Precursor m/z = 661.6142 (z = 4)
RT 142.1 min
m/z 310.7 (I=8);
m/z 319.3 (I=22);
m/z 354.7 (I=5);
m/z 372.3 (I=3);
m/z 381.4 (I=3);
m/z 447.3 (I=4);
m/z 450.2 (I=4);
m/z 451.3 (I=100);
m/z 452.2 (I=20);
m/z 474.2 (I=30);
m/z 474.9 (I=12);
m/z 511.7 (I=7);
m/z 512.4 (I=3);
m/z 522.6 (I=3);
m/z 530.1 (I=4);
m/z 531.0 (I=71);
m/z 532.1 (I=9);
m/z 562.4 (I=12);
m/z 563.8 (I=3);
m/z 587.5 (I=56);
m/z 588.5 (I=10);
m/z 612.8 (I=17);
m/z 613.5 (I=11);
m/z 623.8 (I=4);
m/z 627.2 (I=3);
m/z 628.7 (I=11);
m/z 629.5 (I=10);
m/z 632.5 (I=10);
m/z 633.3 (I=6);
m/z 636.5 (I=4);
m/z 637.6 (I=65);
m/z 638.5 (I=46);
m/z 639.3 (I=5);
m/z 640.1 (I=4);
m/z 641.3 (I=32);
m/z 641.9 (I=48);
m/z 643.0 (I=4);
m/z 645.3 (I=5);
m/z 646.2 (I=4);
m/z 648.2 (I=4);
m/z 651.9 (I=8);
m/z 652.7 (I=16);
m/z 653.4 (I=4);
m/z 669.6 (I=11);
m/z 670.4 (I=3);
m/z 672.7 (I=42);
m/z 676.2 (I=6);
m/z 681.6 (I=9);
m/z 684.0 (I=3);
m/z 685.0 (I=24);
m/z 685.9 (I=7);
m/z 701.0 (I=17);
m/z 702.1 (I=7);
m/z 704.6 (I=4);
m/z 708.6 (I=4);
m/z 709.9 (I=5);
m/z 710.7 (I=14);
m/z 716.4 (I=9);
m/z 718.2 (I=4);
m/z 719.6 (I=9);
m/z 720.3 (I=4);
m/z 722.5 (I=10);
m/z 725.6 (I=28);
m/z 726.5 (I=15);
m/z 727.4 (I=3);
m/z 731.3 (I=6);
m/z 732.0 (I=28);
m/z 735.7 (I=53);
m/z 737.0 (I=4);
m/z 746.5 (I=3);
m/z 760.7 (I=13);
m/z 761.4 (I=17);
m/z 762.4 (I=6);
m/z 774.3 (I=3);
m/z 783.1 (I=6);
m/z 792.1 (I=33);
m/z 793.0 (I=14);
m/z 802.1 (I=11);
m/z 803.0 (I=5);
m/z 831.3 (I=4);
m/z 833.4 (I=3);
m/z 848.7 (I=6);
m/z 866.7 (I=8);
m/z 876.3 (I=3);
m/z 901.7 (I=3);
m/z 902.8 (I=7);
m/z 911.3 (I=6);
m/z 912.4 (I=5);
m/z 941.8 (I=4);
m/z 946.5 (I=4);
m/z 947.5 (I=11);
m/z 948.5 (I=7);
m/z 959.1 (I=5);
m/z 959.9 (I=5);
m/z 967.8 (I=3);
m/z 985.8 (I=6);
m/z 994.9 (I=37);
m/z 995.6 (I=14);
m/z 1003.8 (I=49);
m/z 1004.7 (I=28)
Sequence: [TMTpro]-INTQWLLTSGTTEANAWK[TMTpro] selected as M+1
Assignment confidence: 85%
Formula: C107[13C]14H190N26[15N]4O35
Bond coverage: 10 of 17
Protein match: Streptavidin (P22629)
Residues: 128-145
Neutral mass: 2642.428 Da (M+1 peak)
Peak assignments:
- y2²⁺, 319.3
- y1, 451.3
- y1 13C, 452.2
- y7²⁺, 562.4
- y8²⁺, 612.8
- y2, 637.6
- y9²⁺, 641.3
- b9-H2O²⁺, 672.7
- b9²⁺, 681.6
- y10²⁺, 685.0
- b10-H2O²⁺, 701.0
- y11²⁺, 735.7
- b11²⁺, 760.7
- b4, 761.4
- b4 13C, 762.4
- y12²⁺, 792.1
- b12-H2O²⁺, 802.1
- b5, 947.5
- b5 13C, 948.5
- b16²⁺, 1003.8

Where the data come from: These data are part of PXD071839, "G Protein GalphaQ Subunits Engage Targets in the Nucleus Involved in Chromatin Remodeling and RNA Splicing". Sampled organism(s): Homo sapiens. enzyme=trypsin. Setup: Orbitrap Fusion, CID. Fragment m/z values are accurate only to about 0.5.